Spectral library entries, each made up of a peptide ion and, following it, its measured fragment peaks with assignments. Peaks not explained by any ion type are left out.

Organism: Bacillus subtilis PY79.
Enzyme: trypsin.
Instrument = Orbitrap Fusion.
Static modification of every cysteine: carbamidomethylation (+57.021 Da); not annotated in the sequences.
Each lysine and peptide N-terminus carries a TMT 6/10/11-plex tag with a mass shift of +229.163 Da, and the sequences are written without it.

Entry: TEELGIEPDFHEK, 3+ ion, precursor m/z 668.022
1) 102.055, 6 "imm(E)"
2) 110.071, 21 "imm(H)"
3) 120.081, 14 "imm(F)"
4) 213.087, 11 "PD internal"
5) 230.171, 39 "tag ion"
6) 257.140, 3 "FH-CO internal"
7) 285.135, 8 "FH internal"
8) 331.218, 6 "b1+"
9) 360.156, 4 "PDF internal"
10) 376.276, 56 "y1+"
11) 460.261, 13 "b2+"
12) 487.309, 7 "y2-H2O+"
13) 505.320, 71 "y2+"
14) 561.310, 7 "a3+"
15) 589.304, 39 "b3+"
16) 642.379, 61 "y3+"
17) 674.393, 6 "a4+"
18) 702.389, 21 "b4+"
19) 759.410, 100 "b5+"
20) 789.447, 25 "y4+"
21) 844.499, 15 "a6+"
22) 872.494, 32 "b6+"
23) 904.474, 8 "y5+"
24) 973.541, 7 "a7+"
25) 983.522, 5 "b7-H2O+"
26) 1001.533, 67 "b7+"
27) 1112.561, 8 "y7-H2O+"
28) 1213.617, 16 "b9+"
Estimated confidence: almost certain